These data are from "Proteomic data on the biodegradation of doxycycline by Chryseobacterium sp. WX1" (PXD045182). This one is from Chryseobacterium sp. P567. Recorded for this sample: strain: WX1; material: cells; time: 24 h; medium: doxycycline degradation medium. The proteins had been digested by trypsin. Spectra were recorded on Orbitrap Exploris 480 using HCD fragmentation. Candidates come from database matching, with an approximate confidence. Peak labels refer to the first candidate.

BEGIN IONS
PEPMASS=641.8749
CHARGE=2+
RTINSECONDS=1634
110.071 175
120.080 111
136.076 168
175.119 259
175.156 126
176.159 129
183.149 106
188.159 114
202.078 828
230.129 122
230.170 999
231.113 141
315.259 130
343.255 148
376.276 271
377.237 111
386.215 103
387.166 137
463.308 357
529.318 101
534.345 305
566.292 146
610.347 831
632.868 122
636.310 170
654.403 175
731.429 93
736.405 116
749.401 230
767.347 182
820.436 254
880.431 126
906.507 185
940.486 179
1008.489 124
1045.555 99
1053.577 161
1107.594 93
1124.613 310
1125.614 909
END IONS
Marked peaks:
- y1 +K[TMT6plex], 376.28
- y3 +GT, 534.35
- y5 +SD, 736.41
- y7 +GF, 940.49
- b1 +[TMT6plex]-L, 343.26
- b5, 749.40
- a1, 315.26
- p-18^2, 632.87
- immonium F, 120.08
- tag ion, 230.17
Suggested sequence: [TMT6plex]-LGFSDGTK[TMT6plex]
Estimated probability: 75%
Not ruled out: [TMT6plex]-FLSGDASK[TMT6plex], probability 10%
Measured neutral mass: 1281.735 Da